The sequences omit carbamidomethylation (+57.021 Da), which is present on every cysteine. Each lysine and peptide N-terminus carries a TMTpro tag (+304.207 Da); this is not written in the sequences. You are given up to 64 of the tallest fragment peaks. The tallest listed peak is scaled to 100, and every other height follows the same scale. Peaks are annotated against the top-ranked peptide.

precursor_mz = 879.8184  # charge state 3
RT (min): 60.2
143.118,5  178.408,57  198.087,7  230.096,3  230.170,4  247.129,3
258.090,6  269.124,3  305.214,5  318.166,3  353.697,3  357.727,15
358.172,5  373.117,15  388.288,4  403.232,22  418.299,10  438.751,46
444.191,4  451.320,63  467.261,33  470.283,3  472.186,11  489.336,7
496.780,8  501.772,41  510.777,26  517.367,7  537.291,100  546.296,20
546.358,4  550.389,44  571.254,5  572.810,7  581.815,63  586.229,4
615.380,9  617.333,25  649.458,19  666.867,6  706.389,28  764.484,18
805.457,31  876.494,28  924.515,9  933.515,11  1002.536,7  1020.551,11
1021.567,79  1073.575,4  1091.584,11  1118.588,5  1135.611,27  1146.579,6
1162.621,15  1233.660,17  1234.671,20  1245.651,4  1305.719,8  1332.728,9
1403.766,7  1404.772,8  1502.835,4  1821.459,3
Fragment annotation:
  451.320 y1
  550.389 y2
  649.458 y3
  764.484 y4
  924.515 y5
  1021.567 y6
  1135.611 y7
  1234.671 y8
  1305.719 y9
  418.299 b1
  489.336 b2
  546.358 b3
  706.389 b4
  805.457 b5
  876.494 b6
  933.515 b7
  1020.551 b8
  1091.584 b9
  1162.621 b10
  1233.660 b11
  1332.728 b12
  1403.766 b13
  1502.835 b14
  1118.588 y7-NH3
  1002.536 b8-H2O
  1073.575 b9-H2O
  230.096 int. PC-CO
  258.090 int. PC
  373.117 int. PCD
  472.186 int. PCDV
  571.254 int. PCDVV
  305.214 whole tag
  1404.772 b13 iso1
First choice: LAGCVAGSAAAVAVNPCDVVK
Estimated confidence: confident
PTMs: only the fixed ones; Molecular formula: C101[13C]14H195N27[15N]4O34S2; Precursor error: +2.2 ppm; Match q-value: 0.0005; Taxon: Homo sapiens; Measured neutral mass: 2636.433 Da; Specificity: one end was not made by the enzyme; Residues whose order the peaks leave open: none

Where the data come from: Sampled organism(s): Homo sapiens. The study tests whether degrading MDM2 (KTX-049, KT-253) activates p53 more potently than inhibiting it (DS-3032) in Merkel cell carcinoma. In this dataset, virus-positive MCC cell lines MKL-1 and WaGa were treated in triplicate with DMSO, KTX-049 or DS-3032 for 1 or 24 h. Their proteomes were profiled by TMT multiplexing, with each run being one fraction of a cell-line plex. enzyme=trypsin. Spectra from Orbitrap Fusion Lumos, fragmentation method HCD.